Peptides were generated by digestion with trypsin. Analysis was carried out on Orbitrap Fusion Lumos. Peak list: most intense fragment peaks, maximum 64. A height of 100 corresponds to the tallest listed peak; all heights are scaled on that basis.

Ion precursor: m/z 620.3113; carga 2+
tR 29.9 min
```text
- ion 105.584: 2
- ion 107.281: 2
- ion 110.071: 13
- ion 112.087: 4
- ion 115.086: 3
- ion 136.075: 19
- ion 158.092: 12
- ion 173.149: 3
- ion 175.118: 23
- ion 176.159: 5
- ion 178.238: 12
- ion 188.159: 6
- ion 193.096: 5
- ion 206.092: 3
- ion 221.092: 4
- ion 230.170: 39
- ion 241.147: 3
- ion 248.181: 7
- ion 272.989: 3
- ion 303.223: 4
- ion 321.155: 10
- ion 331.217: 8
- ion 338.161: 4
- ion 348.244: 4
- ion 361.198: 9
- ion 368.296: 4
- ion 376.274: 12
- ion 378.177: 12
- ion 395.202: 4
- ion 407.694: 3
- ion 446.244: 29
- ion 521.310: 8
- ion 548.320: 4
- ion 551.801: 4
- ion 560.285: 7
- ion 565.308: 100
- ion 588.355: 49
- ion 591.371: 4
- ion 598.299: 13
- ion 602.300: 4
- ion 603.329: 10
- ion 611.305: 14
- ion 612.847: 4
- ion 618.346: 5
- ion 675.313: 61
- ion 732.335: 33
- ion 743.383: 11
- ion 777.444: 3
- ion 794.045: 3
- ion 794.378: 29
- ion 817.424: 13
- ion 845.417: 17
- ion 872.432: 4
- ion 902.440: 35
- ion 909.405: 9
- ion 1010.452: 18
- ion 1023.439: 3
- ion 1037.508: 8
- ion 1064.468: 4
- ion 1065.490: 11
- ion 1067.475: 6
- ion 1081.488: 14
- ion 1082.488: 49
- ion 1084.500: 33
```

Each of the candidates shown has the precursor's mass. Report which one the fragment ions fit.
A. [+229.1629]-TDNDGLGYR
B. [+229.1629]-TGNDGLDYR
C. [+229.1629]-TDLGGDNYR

A
Number of matched b and y ions: 12 for A, 5 for B and 7 for C.

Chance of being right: 99%
Ions assigned: 112.087 is immonium R-NH3 | 136.075 is immonium Y | 158.092 is y1-NH3 | 175.118 is y1 | 193.096 is int GY-CO | 221.092 is int GY | 230.170 is whole tag | 303.223 is a1 | 321.155 is y2-NH3 | 331.217 is b1 | 378.177 is y3-NH3 | 395.202 is y3 | 446.244 is b2 | 560.285 is b3 | 565.308 is y5 | 611.305 is prec-H2O++ | 675.313 is b4 | 732.335 is b5 | 794.378 is y7 | 817.424 is a6 | 845.417 is b6 | 902.440 is b7 | 909.405 is y8